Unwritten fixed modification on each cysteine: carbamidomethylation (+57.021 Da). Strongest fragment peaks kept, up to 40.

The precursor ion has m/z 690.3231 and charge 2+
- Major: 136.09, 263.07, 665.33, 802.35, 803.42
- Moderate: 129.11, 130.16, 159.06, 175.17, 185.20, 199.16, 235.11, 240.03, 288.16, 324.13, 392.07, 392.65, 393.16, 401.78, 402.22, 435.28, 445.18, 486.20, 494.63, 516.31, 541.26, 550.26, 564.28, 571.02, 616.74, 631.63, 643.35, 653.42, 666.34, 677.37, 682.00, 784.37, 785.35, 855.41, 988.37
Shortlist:
1. FDEWHTEFLR | 0.99
Monoisotopic mass: 1378.6306 Da
Protein: Uncharacterized protein (Tery_2341, Q112L3)
Species: Trichodesmium erythraeum
Precursor neutral mass: 1378.632 Da
Residues whose order the peaks leave open: none
Marked peaks: y1 = 175.17 | y2 = 288.16 | y3 = 435.28 | y4 = 564.28 | y5 = 665.33 | y6 = 802.35 | y6²⁺ = 401.78 | y7 = 988.37 | y7²⁺ = 494.63 | y9²⁺ = 616.74 | b2 = 263.07 | b3 = 392.07 | y6-H2O = 784.37 | a2 = 235.11 | a4 or y8-H2O²⁺ = 550.26 | immonium W = 159.06 | y5+i = 666.34 | y6+i = 803.42

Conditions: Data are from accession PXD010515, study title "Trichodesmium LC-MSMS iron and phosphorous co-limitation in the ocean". This sample is of Trichodesmium erythraeum IMS101 origin. Sample details: strain: IMS101. Digestion: trypsin. MS/MS acquired on Orbitrap Fusion. The fragment scans are low resolution (about ±0.5 m/z).